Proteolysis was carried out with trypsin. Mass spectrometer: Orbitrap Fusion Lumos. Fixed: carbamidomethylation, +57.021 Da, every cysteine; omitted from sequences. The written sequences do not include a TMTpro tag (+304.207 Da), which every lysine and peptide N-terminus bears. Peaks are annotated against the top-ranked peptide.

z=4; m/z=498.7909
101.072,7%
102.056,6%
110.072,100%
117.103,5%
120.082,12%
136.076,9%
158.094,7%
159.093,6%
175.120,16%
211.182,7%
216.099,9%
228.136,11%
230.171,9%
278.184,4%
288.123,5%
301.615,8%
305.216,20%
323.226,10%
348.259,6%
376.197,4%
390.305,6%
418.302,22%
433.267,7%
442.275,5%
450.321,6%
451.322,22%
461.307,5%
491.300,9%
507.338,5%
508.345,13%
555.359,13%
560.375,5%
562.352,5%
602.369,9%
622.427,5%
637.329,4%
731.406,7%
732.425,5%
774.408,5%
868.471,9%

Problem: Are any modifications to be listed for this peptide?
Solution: No, none.

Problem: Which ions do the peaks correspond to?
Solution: y1 +R = 175.12; y5 = 602.37; y6 +E = 731.41; y7 +H = 868.47; b1 +L = 418.30; b2 +H = 555.36; b2^2 = 278.18; b5^2 +ISQ = 442.28; y1-NH3 = 158.09; b5-H2O^2 = 433.27; a1 = 390.31; internal-SQ = 216.10; imm. Q = 101.07; imm. E = 102.06; imm. H = 110.07; intact tag = 305.22

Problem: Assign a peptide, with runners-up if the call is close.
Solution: LHISQLQHENSILR 99%

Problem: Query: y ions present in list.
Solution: y1, y5, y6 and y7.

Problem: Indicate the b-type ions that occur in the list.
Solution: b1, b2 and b5.